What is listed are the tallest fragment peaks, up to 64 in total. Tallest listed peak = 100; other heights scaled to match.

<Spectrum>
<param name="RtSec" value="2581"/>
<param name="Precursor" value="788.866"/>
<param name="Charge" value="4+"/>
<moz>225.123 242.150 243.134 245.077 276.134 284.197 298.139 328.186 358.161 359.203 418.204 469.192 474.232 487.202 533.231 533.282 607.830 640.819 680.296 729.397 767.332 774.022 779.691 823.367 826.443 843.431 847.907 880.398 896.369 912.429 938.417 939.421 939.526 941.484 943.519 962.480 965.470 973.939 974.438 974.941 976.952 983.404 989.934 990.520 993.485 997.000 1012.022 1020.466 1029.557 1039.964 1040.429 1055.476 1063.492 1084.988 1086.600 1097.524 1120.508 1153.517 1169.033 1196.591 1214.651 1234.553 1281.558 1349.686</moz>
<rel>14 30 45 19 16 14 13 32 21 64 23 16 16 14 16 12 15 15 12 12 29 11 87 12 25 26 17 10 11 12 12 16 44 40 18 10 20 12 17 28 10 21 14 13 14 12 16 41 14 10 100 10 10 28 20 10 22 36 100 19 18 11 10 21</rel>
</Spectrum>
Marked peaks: y21²⁺ at 1169.033, y21³⁺ at 779.691, y3 at 359.203, y18²⁺ at 1020.466, b3 at 328.186, y19²⁺ at 1084.988, y20²⁺ at 1120.508, internal LED at 358.161, y15²⁺ at 847.907, y4 at 474.232, y11²⁺ at 640.819, internal ELED at 487.202, internal PAE at 298.139, y22³⁺ at 823.367, y16²⁺ at 912.429, y22²⁺ at 1234.553, y17²⁺ at 976.952
Interpretation: VVELEDMPAESEEDAIDGRIVHEDDPSR (fairly confident)
Mods: none | Calculated monoisotopic mass: 3151.4252 Da | Share of listed intensity explained: 35% | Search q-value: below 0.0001 | Source protein: Uncharacterized protein (H16_A2510, Q0K8S3) | Position in protein: 49-76 | Organism: Cupriavidus necator | Observed mass: 3151.435 Da | Order not shown by the fragments: V1-E3, L4-D6, D14-D17, G18-D24, P26-R28

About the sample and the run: The specimen is from Cupriavidus necator H16. Sample conditions: strain: H16 (DSM 428); genome: GCA_000009285.2; material: whole cells; setting: chemostat steady state; medium: minimal medium, ammonium limitation (fructose carbon source); dilution rate: 0.20 per hour. Proteolysis: trypsin. MS/MS on Q Exactive HF, fragmentation by HCD.